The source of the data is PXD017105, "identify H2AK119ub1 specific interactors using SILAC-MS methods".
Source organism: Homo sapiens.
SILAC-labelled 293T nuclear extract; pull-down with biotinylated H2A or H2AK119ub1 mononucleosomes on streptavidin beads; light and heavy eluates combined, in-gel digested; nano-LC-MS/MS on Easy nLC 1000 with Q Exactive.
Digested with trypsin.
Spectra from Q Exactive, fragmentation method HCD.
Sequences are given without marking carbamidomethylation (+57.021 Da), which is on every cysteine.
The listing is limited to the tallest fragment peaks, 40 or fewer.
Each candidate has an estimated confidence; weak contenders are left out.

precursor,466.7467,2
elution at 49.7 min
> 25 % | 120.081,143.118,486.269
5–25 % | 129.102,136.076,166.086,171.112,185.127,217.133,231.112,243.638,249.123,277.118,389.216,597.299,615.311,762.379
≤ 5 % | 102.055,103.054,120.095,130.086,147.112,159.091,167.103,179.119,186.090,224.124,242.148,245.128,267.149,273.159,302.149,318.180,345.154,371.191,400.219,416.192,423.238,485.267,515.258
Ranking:
1. GIFEPFGR[+10.0083] (prob. 0.99)
Modified residues: a heavy SILAC label on R8
Formula: C38[13C]6H63N7[15N]4O11
Monoisotopic mass: 931.4791 Da
Error: -0.3 ppm
From protein: RNA-binding protein 39 (RBM39, Q14498)
Protein positions: 268-275
Taxon: Homo sapiens
Precursor neutral mass: 931.479 Da
Order not fixed by the main ion series: G1-I2
Ions assigned:
immonium F	120.081
y4	486.269
a2	143.118
y6	762.379
FE-CO internal	249.123
y4^2	243.638
FE internal	277.118
y5	615.311
b2	171.112
y1	185.127
PF-CO internal	217.133
y3	389.216
y5-H2O	597.299
y2	242.148
PF internal	245.128
b3	318.180
PFG internal	302.149
immonium E	102.055